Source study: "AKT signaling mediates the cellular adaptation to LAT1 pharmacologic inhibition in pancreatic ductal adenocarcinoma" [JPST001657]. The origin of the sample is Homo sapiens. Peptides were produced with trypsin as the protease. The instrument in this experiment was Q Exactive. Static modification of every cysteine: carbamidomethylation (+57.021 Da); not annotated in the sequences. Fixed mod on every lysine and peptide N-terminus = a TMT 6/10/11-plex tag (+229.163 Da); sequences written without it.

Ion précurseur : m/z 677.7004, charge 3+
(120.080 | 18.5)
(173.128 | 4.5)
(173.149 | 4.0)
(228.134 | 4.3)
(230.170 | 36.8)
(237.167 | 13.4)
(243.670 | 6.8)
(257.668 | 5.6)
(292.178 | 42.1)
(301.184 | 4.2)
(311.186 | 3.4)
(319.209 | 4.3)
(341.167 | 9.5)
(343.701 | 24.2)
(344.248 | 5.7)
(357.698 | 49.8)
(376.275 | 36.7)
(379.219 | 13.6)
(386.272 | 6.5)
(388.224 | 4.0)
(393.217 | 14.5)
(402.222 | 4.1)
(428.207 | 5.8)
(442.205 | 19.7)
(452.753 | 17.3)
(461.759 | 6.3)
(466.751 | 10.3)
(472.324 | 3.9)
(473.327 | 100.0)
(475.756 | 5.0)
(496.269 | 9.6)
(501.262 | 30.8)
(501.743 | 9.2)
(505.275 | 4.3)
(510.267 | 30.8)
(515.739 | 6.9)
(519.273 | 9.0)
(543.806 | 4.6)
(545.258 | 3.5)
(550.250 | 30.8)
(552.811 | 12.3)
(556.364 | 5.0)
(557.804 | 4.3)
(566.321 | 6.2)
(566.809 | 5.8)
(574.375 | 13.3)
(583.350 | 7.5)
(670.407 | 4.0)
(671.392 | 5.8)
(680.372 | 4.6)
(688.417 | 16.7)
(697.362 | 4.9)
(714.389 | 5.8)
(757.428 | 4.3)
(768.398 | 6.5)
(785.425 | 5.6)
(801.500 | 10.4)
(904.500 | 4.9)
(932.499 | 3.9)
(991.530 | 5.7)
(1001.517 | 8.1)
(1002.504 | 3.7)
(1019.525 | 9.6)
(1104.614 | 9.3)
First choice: RQS(+79.97)MAFSILNTPK
How sure: confident, 99%
Also possible: none
PTMs: phosphorylation on S3; Formula: C81[13C]8H150N21[15N]2O26PS; Theoretical neutral mass: 2030.0790 Da; Explained intensity: 67%; Bond coverage: 10 of 12; From protein: Nuclear mitotic apparatus protein 1 (NUMA1, Q14980); Protein positions: 2045-2057; Protein's organism: Homo sapiens
Explained peaks: y1 (376.275) | y2 (473.327) | y2++ (237.167) | y3 (574.375) | y4 (688.417) | y5 (801.500) | b1 (386.272) | b2++ (257.668) | b3++ (341.167) | b5++ (442.205) | b6++ (515.739) | y3-H2O (556.364) | y4-H2O (670.407) | y4-NH3 (671.392) | b3-H3PO4 (583.350) | b3-H3PO4++ (292.178) | b4-H3PO4 (714.389) | b4-H3PO4++ (357.698) | b5-H3PO4 (785.425) | b5-H3PO4++ (393.217) | b6-H3PO4 (932.499) | b6-H3PO4++ (466.751) | b7-H3PO4 (1019.525) | b7-H3PO4++ (510.267) | b7-H2O++ (550.250) | b8-H3PO4++ (566.809) | b10-H3PO4++ (680.372) | LN internal (228.134) | imm. F (120.080) | intact tag (230.170)